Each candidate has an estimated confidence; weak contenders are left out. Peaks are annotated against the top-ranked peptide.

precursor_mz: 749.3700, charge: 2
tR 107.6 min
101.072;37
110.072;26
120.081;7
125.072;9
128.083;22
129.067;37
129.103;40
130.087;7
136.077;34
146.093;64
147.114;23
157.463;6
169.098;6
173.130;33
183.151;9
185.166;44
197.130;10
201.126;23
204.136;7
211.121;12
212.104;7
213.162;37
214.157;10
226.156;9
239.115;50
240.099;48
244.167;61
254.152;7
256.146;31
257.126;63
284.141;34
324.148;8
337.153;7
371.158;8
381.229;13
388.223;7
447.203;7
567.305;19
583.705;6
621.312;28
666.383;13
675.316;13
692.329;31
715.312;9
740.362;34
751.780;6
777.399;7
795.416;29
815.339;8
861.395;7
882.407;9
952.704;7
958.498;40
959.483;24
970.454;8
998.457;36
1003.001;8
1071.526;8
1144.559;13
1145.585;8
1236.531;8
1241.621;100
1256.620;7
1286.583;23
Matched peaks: a1 = 101.072; imm(H) = 110.072; y1-H2O = 129.103; y1-NH3 = 130.087; imm(Y) = 136.077; y1 = 147.114; y2-H2O = 226.156; b2-H2O = 239.115; b2-NH3 = 240.099; y2 = 244.167; int. PW-CO = 256.146; b2 = 257.126; int. PW = 284.141; int. WH = 324.148; b3-NH3 = 337.153; y3 = 381.229; int. PWY = 447.203; y4 = 567.305; y9^2+ = 621.312; y5 = 666.383; int. PWYEV = 675.316; prec-H2O^2+ = 740.362; y6-H2O = 777.399; y6 = 795.416; b6-NH3 = 815.339; int. PWYEVW = 861.395; y7 = 958.498; y8 = 1144.559; y9 = 1241.621
Peptide: QQPWYEVWHPK - 0.99
Precursor mass error: +3.6 ppm
Taxon: Homo sapiens
Order not shown by the fragments: none

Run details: The material is from Homo sapiens. The sample: material: cell line. Digestion enzyme: trypsin. Frag. method: HCD.